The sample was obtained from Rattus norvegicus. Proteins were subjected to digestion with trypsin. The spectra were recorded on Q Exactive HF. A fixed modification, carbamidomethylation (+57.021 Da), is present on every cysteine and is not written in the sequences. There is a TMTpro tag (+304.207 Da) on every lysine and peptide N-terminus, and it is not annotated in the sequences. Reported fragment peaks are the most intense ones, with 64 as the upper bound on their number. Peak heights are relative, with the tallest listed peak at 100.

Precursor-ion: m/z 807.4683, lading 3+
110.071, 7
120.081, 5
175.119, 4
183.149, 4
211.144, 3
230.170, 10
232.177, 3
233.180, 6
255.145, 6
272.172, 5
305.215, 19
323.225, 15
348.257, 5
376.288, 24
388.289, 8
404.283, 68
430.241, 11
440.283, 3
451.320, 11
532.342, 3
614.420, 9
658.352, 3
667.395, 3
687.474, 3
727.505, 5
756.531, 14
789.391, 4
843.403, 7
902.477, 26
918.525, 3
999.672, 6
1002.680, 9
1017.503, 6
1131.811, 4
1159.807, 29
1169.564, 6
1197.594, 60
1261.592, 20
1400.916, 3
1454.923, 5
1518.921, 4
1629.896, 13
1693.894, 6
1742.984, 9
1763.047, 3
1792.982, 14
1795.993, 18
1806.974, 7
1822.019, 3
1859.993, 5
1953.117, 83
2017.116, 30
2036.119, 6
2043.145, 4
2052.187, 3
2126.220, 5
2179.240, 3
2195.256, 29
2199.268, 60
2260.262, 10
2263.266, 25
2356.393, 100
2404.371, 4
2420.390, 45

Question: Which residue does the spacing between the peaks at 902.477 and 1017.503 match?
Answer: With a residue mass of 115.027, aspartate (D) matches the gap of 115.026.

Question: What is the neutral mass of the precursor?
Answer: Computed: 2419.383 Da. Method: (m/z − 1.00728) × 3.

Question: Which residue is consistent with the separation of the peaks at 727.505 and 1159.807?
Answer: Here the gap is 432.302, a match for lysine (K) with a TMTpro tag with its residue mass of 432.302.

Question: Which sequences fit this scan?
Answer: VPILKPM(+15.99)DLMVEASPR (very high, 99%)

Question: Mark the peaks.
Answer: {"y1": 175.119, "y2-NH3": 255.145, "y2": 272.172, "intact tag": 305.215, "a1": 376.288, "b1": 404.283, "y4": 430.241, "b3": 614.420, "y6": 658.352, "b4": 727.505, "int PILK": 756.531, "y7": 789.391, "y8": 902.477, "y9": 1017.503, "a5": 1131.811, "b5": 1159.807, "y11-CH4SO": 1197.594, "y11": 1261.592, "b8-CH4SO": 1454.923, "b8": 1518.921, "y12-CH4SO": 1629.896, "y12": 1693.894, "y13-CH4SO": 1742.984, "b10": 1763.047, "y13": 1806.974, "y15-CH4SO": 1953.117, "y15": 2017.116, "p": 2420.390}

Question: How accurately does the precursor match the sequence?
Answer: Using the theoretical m/z of 807.4682, one obtains an error of +0.1 ppm.

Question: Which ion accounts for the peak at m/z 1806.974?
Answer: The peak at m/z 1806.974 is y13: the last 13 residues (LKPMDLMVEASPR), charge 1+.

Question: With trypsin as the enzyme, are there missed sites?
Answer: Zero missed sites.